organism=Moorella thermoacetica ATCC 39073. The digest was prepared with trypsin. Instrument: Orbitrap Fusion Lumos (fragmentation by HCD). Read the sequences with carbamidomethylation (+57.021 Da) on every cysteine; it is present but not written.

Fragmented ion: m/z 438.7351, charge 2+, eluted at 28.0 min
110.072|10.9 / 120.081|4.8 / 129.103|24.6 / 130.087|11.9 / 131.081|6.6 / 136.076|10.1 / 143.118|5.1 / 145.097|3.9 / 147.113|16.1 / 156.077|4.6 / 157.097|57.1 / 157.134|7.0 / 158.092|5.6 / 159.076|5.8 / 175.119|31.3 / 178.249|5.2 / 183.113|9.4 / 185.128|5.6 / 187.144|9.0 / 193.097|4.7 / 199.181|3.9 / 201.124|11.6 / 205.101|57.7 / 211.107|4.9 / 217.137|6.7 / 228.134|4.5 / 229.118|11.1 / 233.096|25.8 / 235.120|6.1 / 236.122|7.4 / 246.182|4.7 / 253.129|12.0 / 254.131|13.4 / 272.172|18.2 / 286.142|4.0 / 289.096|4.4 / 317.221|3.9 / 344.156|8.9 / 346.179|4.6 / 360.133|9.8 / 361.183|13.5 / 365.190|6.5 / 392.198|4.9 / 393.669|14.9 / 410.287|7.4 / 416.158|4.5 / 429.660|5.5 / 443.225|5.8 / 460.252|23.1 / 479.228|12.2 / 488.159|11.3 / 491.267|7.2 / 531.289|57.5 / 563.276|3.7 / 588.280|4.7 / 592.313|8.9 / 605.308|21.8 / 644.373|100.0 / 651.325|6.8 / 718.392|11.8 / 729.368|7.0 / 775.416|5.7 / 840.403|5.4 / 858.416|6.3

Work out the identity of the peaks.
175.119	y1
361.183	y3
460.252	y4
531.289	y5
644.373	y6
775.416	y7
233.096	b2
346.179	b3
158.092	y1-NH3
344.156	y3-NH3
443.225	y4-NH3
205.101	a2
129.103	internal VG-CO
157.097	internal VG
157.134	internal LA-CO
185.128	internal LA
228.134	internal AVG
286.142	internal VGE

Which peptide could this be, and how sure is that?
TMLAVGER [0.99]